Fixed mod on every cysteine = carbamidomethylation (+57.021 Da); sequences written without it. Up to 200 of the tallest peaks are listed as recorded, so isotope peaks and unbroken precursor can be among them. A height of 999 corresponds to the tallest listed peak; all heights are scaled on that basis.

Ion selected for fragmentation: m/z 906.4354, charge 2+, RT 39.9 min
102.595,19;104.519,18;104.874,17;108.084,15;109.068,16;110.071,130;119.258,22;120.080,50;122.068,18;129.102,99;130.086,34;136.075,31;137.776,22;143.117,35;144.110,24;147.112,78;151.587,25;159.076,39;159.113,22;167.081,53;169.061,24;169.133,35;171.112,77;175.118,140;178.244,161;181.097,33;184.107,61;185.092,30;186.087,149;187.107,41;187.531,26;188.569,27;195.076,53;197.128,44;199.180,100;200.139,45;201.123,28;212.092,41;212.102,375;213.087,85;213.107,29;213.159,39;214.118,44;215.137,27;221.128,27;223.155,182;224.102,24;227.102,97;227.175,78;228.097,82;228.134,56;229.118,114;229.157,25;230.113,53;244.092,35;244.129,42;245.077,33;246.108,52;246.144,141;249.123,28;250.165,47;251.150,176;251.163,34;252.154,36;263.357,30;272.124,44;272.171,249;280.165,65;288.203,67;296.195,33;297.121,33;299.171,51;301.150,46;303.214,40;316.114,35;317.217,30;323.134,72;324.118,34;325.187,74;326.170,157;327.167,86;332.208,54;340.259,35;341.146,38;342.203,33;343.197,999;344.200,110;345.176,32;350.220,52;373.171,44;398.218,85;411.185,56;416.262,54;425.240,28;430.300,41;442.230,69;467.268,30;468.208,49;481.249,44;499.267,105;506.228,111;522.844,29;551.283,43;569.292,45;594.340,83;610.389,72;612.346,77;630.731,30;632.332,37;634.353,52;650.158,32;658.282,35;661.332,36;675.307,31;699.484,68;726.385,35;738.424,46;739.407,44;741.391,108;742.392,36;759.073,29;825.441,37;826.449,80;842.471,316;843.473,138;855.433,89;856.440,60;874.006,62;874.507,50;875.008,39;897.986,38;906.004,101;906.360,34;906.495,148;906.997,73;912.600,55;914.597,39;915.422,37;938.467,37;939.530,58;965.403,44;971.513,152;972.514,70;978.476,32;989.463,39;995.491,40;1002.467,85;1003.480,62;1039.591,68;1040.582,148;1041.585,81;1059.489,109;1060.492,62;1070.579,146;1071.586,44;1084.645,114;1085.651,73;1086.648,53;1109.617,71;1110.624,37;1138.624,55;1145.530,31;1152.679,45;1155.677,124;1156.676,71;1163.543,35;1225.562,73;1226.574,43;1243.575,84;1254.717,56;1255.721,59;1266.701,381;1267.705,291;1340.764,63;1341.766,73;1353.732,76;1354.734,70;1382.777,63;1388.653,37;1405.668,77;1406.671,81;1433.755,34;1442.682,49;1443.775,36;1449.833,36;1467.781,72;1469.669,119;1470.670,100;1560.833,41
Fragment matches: y2 (246.144), y3 (343.197), y5 (569.292), b3 (398.218), b4 (499.267), b5 (612.346), b6 (741.391), b7 (855.433), b8 (1002.467), b9 (1059.489), b11 (1243.575), b13 (1469.669), y2-H2O (228.134), y2-NH3 (229.118), y3-H2O (325.187), y3-NH3 (326.170), y5-H2O (551.283), b5-H2O (594.340), b8-CH4SO (938.467), b9-CH4SO (995.491), b11-H2O (1225.562), b13-CH4SO (1405.668), int(EPN-H2O) (323.134), int(EPN) (341.146), int(PSPE) (411.185), imm. H (110.071), imm. F (120.080), y3 iso1 (344.200), b6 iso1 (742.392), b7 iso1 (856.440), b9 iso1 (1060.492), b11-H2O iso1 (1226.574), b13-CH4SO iso1 (1406.671), b13 iso1 (1470.670)
Call: FLHTLENM[Oxidation]GPSPEPNL
Estimated probability: 99%
Modifications: oxidation on M8
Explained intensity: 27%
Bond coverage: 10 of 15
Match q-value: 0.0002
Peptide ends: one end was not made by the enzyme

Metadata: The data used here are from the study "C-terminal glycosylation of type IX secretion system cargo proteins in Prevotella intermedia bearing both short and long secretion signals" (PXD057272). Material from Prevotella intermedia ATCC 25611 = DSM 20706 was analysed. Conditions of this sample: strain: ATCC 25611; medium: brain-heart infusion and tryptic soy broth with hemin, vitamin K and cysteine; time: 24 h growth. Cleaved with trypsin. Instrument used: Orbitrap Fusion Lumos.